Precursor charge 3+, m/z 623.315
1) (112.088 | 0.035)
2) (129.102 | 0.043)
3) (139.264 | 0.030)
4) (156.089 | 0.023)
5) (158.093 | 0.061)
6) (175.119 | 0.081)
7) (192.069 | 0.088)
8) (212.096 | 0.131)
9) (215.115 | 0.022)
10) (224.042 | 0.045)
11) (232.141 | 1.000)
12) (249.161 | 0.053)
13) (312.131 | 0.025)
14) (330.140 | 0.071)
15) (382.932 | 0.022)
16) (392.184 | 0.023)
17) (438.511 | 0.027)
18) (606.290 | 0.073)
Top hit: KKSWDEQSFTIQASGR
Probability correct: 0.60
Next best: none of these 0.40
Measured neutral mass: 1866.923 Da
Peak identities: y1+ at 175.119; y2+ at 232.141; b2++ at 129.102; y1-NH3+ at 158.093; y2-NH3+ at 215.115; R-NH3 immonium at 112.088

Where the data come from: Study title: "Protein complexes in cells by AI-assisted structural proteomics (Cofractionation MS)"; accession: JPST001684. Organism: Bacillus subtilis subsp. subtilis str. 168. Sample conditions: strain: 168. Proteolysis was carried out with trypsin. Instrument | Q Exactive.